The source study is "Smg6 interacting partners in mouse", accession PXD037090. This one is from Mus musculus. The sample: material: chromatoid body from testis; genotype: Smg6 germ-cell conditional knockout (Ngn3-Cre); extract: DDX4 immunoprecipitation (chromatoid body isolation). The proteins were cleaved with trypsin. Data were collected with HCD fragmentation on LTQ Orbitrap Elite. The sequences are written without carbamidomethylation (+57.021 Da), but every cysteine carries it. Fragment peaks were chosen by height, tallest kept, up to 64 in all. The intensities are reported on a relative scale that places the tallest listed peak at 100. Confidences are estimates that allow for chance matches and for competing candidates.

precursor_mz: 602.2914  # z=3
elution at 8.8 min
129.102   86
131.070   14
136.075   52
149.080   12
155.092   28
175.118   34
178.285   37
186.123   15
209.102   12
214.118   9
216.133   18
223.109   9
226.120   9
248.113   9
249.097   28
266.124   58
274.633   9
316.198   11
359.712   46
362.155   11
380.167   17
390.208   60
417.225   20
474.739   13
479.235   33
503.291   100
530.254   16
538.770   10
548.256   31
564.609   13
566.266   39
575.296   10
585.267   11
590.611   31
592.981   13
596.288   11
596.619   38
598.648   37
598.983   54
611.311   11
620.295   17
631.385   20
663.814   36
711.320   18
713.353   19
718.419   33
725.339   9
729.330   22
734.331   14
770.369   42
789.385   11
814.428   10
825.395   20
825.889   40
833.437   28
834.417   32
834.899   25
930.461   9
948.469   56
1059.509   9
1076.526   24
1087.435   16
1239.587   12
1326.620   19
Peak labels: 175.118 (y(1)), 390.208 (y(3)), 503.291 (y(4)), 631.385 (y(5)), 316.198 (y(5)^2), 718.419 (y(6)), 359.712 (y(6)^2), 833.437 (y(7)), 417.225 (y(7)^2), 948.469 (y(8)), 474.739 (y(8)^2), 1076.526 (y(9)), 538.770 (y(9)^2), 1239.587 (y(10)), 620.295 (y(10)^2), 1326.620 (y(11)), 663.814 (y(11)^2), 713.353 (y(12)^2), 770.369 (y(13)^2), 266.124 (b(2)), 380.167 (b(3)), 479.235 (b(4)), 566.266 (b(5)), 729.330 (b(6)), 1087.435 (b(9)), 930.461 (y(8)-H2O), 1059.509 (y(9)-NH3), 530.254 (y(9)-NH3^2), 825.395 (y(14)-H2O^2), 825.889 (y(14)-NH3^2), 248.113 (b(2)-H2O), 249.097 (b(2)-NH3), 362.155 (b(3)-H2O), 548.256 (b(5)-H2O), 274.633 (b(5)-H2O^2), 711.320 (b(6)-H2O), 596.288 (precursor-H2O^3), 186.123 (int NV-CO), 214.118 (int NV), 216.133 (int SK), 136.075 (Imm-Y)
Putative peptide: HQNVSYQDDSKLSQR, confident
Modified residues: none
Elemental formula: C74H117N25O28
Calculated mass: 1803.8500 Da
Matched intensity: 67%
Bonds covered: 12 of 14
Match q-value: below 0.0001
From protein: L-aminoadipate-semialdehyde dehydrogenase-phosphopantetheinyl transferase (Aasdhppt, Q9CQF6)
Residues: 253-267
Taxon: Mus musculus
Measured neutral mass: 1803.852 Da
Order not fixed by the main ion series: H1-Q2, S13-Q14